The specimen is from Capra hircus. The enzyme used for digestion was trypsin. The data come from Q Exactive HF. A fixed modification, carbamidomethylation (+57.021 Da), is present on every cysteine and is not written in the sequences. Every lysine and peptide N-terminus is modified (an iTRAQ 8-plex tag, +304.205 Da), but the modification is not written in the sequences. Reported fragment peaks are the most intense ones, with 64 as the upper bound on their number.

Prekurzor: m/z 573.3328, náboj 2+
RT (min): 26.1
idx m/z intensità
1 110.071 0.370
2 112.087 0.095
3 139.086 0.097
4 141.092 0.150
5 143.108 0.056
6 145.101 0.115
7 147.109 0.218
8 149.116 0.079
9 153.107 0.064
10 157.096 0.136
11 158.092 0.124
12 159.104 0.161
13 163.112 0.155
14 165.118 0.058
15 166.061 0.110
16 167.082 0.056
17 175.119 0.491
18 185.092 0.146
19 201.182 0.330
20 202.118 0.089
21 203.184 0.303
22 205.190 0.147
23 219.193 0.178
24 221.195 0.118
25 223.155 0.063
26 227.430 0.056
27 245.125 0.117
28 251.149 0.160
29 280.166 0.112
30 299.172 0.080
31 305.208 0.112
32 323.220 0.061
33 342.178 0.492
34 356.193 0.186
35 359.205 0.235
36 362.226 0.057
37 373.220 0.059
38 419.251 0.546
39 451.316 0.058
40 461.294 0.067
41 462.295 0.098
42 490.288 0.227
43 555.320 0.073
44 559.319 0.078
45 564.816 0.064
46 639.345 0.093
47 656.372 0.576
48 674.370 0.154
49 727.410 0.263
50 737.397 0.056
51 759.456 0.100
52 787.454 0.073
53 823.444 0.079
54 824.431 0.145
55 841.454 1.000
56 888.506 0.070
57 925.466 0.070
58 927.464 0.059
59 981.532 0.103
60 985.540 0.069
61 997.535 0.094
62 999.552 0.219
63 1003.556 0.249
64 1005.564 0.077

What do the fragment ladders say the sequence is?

The precursor at m/z 573.3328 with charge 2+ has a neutral mass of 1144.651 Da.

Starting from water plus a proton (19.018), the y series reads from the C-terminus:
y1 175.119: +156.101 = R
y3 359.205: +184.086 = a gap that fits P + S (order open)
y5 559.319: +200.114 = a gap that fits L/I + S, or T + V (order open)
y6 656.372: +97.053 = P
y7 727.410: +71.038 = A
From the final y ion to the whole peptide (MH+): 418.25 = N with the terminal +304.21

b ladder as read from the N-terminus, with a proton (1.007) as the base:
b1 419.251: +418.244 = N with the terminal +304.21
b2 490.288: +71.037 = A
b4 674.370: +184.082 = a gap that fits P + S (order open)
b5 787.454: +113.084 = L/I
Beyond the last b ion, up to the whole peptide (MH+, less water): 340.19 = an unresolved gap

Joining the ladders at b 674.370 and y 559.319: 87.02 = S

From these steps alone: NAPSL{184.086}R. L is written for L/I.

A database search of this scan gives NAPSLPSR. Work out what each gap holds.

184.086 Da is PS, whose residues add up to 184.085.
Whole peptide: calculated 1144.651 Da, measured 1144.651.

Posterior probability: 99%
Assigned peaks:
  112.09 imm(R-NH3)
  158.09 y1-NH3
  175.12 y1
  245.13 y2-NH3
  280.17 y5++
  342.18 y3-NH3
  359.21 y3
  419.25 b1
  462.30 a2
  490.29 b2
  559.32 y5
  564.82 precursor-NH3++
  639.35 y6-NH3
  656.37 y6
  674.37 b4
  727.41 y7
  787.45 b5